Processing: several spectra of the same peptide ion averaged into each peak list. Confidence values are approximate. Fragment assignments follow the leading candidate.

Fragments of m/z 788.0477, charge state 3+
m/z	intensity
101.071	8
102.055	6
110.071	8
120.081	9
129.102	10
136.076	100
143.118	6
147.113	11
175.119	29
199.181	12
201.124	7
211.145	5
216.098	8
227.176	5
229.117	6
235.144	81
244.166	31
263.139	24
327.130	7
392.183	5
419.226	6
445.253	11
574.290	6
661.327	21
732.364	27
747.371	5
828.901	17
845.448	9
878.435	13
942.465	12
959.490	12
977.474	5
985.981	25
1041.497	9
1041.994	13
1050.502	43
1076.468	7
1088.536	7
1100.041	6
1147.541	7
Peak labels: 175.119: y1 +R, 445.253: y4 +QAA, 574.290: y5 +E, 661.327: y6 +S, 732.364: y7 +A, 845.448: y8 +L, 959.490: y9 +N, 747.371: y14^2, 828.901: y15^2 +Y, 878.435: y16^2 +V, 942.465: y17^2 +Q, 985.981: y18^2 +S, 1050.502: y19^2 +E, 1100.041: y20^2 +V, 263.139: b2 +YV, 392.183: b3 +E, 977.474: y18-NH3^2, 1041.497: y19-H2O^2, 1041.994: y19-NH3^2, 235.144: a2, 201.124: internal-VE-CO, 216.098: internal-SQ, 229.117: internal-VE, 101.071: imm. Q, 102.055: imm. E, 136.076: imm. Y
Rank 1: YVESQVYQGVVENLASEQAAR with a sodium ion in place of a proton (+21.982 Da) (unlocalised) - firm

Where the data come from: Sample origin: Escherichia coli. How were the ions fragmented? By HCD.